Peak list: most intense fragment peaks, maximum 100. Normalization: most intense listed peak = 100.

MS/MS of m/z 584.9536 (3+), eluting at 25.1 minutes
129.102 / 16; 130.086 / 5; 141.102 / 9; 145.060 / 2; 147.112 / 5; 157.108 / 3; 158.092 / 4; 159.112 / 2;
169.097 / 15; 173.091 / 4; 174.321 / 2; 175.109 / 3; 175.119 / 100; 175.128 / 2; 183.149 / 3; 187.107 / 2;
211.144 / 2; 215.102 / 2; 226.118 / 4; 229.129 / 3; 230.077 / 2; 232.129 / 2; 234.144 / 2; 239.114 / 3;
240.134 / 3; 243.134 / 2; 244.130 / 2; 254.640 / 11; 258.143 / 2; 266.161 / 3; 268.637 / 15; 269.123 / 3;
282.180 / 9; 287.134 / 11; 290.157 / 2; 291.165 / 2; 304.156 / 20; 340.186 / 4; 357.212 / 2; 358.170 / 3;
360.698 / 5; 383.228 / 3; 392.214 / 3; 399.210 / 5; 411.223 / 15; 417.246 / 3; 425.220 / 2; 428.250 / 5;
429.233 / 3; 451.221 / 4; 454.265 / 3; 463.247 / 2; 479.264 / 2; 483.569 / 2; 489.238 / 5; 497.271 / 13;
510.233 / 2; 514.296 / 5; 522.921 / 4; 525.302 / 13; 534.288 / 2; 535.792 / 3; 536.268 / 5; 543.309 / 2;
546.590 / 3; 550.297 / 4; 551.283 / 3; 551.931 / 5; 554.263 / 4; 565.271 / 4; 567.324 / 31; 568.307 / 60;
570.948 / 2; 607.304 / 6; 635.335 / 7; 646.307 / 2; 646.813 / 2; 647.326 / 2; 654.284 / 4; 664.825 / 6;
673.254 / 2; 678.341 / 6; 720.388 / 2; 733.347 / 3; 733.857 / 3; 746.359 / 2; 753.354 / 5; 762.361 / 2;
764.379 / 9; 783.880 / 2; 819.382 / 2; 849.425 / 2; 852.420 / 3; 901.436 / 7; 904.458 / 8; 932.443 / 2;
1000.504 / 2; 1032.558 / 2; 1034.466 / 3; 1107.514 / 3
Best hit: VSTHN[+0.9840]NVVHETAATGSK, probability 0.65; or VSTHNN[+0.9840]VVHETAATGSK, probability 0.35
These differ only in where the modification sits.
Species: Marchantia polymorpha
Observed mass: 1751.839 Da
Peak annotations for the first candidate:
129.102 y1-H2O
130.086 y1-NH3
147.112 y1
159.112 a2
169.097 b2-H2O
187.107 b2
232.129 y5^2+
234.144 y2
291.165 y3
392.214 y4
451.221 y9^2+
463.247 y5
489.238 y14^3+
522.921 y15^3+
534.288 y6
550.297 y11^2+
551.931 y16^3+
607.304 y12^2+
635.335 y7
654.284 b6
664.825 y13^2+
733.347 y14^2+
746.359 y8-H2O
753.354 b7
764.379 y8
783.880 y15^2+
852.420 b8
901.436 y9
1000.504 y10

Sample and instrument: The sample was taken from Marchantia polymorpha. Enzyme used for proteolysis: trypsin. Mass spectrometer: Orbitrap Exploris 480. Fragmentation method: HCD.